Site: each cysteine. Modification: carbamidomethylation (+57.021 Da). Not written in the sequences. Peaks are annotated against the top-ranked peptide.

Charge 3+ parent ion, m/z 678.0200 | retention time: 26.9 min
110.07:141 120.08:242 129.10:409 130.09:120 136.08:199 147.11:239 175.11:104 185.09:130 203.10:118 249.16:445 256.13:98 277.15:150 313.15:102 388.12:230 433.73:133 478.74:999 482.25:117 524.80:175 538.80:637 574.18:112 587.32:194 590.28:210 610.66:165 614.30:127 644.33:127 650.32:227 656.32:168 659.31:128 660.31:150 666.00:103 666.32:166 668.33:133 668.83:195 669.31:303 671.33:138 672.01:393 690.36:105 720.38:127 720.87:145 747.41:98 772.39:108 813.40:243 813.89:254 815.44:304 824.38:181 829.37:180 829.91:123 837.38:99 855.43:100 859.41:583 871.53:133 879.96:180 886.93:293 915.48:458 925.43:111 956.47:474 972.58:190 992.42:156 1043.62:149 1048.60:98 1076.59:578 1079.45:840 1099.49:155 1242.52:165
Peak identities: y1 = 147.11; y8 = 859.41; y9 = 956.47; y9++ = 478.74; y13++ = 690.36; y15++ = 815.44; y16++ = 879.96; y17++ = 915.48; y17+++ = 610.66; b2 = 203.10; b8++ = 433.73; b9++ = 482.25; b10 = 1076.59; b10++ = 538.80; b11++ = 587.32; b16++ = 829.91; b17++ = 886.93; y1-H2O = 129.10; y1-NH3 = 130.09; b2-H2O = 185.09; b3-H2O = 256.13; a2 = 175.11; parent-H2O+++ = 672.01; imm. H = 110.07
Proposed peptide: TTAEHLRGPLPPSADDNLK (confidence 0.99)
Modified residues: none
Calculated monoisotopic mass: 2031.0385 Da
Error: -0.2 ppm
Share of listed intensity explained: 49%
Bond coverage: 11 of 18
Neutral mass: 2031.038 Da

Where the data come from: Recorded for this sample: run type: standard. The experiment used HCD for fragmentation. No biological sample was used; the peptides were synthesised.